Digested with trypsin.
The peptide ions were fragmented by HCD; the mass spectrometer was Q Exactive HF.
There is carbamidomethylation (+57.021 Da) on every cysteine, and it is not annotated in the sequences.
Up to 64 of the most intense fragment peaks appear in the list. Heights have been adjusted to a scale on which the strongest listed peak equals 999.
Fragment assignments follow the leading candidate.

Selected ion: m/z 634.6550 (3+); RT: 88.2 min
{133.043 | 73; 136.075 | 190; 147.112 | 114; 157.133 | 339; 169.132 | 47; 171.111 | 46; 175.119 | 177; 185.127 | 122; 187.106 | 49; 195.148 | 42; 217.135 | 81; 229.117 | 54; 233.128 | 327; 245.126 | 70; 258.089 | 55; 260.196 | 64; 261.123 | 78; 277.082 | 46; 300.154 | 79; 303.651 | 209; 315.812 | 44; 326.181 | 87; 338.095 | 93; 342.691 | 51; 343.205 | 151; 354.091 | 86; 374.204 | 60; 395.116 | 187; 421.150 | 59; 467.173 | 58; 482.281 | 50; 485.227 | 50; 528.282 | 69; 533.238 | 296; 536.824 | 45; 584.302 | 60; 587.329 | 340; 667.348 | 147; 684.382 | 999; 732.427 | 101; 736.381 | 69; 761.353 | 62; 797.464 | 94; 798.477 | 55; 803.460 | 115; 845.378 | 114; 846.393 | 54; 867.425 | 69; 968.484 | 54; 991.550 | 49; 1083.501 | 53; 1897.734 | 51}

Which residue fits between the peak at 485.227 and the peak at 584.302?
The spacing of 99.075 matches valine (V), whose residue mass is 99.068.

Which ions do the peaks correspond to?
y1 +R at 175.119, y3 +PA at 343.205, y5 +PF at 587.329, y6 +P at 684.382, y6²⁺ at 342.691, y7 +L at 797.464, b2 +VA at 171.111, b3 +E at 300.154, b5 +GQ at 485.227, b6 +V at 584.302, b8 +TC at 845.378, y3-NH3 at 326.181, b7-H2O at 667.348, internal-PY-CO at 233.128, internal-PF at 245.126, internal-CP at 258.089, internal-PY at 261.123, internal-PYL at 374.204, internal-CPY at 421.150, immonium C(cam) at 133.043, immonium Y at 136.075

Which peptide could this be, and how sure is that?
1. VAEGQVTCPYLPPFPAR, 0.99

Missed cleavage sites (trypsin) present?
There are none.

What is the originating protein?
Large ribosomal subunit protein mL38 (MRPL38, Q96DV4, Homo sapiens), residues 245 to 261.

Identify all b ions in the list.
b2, b3, b5, b6 and b8.